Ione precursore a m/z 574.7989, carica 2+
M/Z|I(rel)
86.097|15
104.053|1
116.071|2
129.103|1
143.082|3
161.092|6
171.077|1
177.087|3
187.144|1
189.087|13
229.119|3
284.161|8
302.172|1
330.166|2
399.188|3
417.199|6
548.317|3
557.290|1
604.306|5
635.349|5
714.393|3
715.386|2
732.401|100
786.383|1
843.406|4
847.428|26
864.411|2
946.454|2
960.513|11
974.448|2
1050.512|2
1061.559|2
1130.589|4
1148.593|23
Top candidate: STIDPSGTRSK (almost certain)
Modifications: none
Formula: C46H81N15O19
Calculated mass: 1147.5833 Da
Error: -0.1 ppm
Matched intensity: 87%
Backbone bonds with an ion: 6 of 10
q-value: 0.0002
Measured neutral mass: 1147.583 Da
What each peak is: y5 548.317; y6 635.349; y7 732.401; y8 847.428; y9 960.513; y10 1061.559; b2 189.087; b3 302.172; b4 417.199; y1-H2O 129.103; y7-H2O 714.393; b2-H2O 171.077; b3-H2O 284.161; b4-H2O 399.188; a2 161.092; precursor 1148.593; internal ID 229.119; internal TID 330.166; immonium L/I 86.097

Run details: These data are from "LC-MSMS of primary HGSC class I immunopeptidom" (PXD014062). Taxon: Homo sapiens. Measurement was carried out with no protease digestion. The spectra were recorded on Q Exactive HF.